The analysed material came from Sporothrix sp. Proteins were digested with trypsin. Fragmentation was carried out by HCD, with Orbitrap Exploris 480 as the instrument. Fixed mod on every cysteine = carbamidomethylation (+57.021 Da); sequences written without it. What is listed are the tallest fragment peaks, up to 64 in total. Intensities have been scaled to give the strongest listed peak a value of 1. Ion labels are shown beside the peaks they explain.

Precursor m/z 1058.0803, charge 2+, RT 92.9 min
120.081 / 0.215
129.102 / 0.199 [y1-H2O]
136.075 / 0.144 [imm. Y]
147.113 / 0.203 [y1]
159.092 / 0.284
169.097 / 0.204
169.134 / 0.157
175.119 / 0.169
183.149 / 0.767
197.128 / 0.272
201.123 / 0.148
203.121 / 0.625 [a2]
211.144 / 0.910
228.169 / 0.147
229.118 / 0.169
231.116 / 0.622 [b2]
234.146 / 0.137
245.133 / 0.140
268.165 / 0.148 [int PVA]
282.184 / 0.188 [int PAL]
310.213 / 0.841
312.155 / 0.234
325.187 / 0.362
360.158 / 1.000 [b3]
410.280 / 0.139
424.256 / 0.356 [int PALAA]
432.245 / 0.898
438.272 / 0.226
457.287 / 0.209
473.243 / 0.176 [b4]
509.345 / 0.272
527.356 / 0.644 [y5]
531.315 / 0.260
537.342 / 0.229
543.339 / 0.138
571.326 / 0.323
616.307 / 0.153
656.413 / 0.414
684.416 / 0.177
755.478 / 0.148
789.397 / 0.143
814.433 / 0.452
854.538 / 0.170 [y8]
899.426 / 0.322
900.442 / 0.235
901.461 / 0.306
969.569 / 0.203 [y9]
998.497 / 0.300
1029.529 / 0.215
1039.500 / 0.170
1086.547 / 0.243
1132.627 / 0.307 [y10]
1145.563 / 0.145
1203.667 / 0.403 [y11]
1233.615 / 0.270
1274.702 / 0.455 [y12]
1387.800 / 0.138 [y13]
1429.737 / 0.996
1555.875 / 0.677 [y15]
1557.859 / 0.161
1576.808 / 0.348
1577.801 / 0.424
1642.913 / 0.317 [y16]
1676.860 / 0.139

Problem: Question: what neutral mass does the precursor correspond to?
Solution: Using (m/z − 1.00728) × 2, the mass is 2114.146 Da.

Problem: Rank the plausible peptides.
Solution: MVEISPALAAYDVVEPVALK
Certainty: 0.99
Other possibilities: none